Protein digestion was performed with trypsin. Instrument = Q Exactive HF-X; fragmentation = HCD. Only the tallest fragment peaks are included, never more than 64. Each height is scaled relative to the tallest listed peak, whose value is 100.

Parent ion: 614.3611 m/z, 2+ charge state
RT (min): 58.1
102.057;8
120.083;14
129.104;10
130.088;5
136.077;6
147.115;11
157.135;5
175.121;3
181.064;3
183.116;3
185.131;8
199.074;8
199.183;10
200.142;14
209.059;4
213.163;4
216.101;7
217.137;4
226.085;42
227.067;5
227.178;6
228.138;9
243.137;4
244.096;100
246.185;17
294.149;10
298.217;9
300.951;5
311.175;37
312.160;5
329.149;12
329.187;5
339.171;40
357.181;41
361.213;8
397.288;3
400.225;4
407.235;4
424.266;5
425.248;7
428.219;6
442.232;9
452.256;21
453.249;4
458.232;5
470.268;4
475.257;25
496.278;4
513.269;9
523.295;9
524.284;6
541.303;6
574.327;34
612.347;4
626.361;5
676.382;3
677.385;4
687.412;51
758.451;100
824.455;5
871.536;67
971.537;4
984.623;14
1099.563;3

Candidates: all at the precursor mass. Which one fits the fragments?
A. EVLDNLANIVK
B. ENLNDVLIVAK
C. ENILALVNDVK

Select C (ENILALVNDVK).

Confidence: 0.99
Peak identities: 147.115 y(1), 246.185 y(2), 361.213 y(3), 475.257 y(4), 574.327 y(5), 687.412 y(6), 758.451 y(7), 871.536 y(8), 984.623 y(9), 244.096 b(2), 357.181 b(3), 470.268 b(4), 541.303 b(5), 129.104 y(1)-H2O, 130.088 y(1)-NH3, 458.232 y(4)-NH3, 226.085 b(2)-H2O, 227.067 b(2)-NH3, 339.171 b(3)-H2O, 452.256 b(4)-H2O, 523.295 b(5)-H2O, 102.057 a(1), 216.101 a(2), 329.187 a(3), 157.135 int LA-CO, 185.131 int LA, 199.183 int IL-CO, 200.142 int NI-CO, 213.163 int LV, 227.178 int IL, 228.138 int NI, 298.217 int ILA, 329.149 int VND, 397.288 int LALV, 428.219 int VNDV, 442.232 int LVND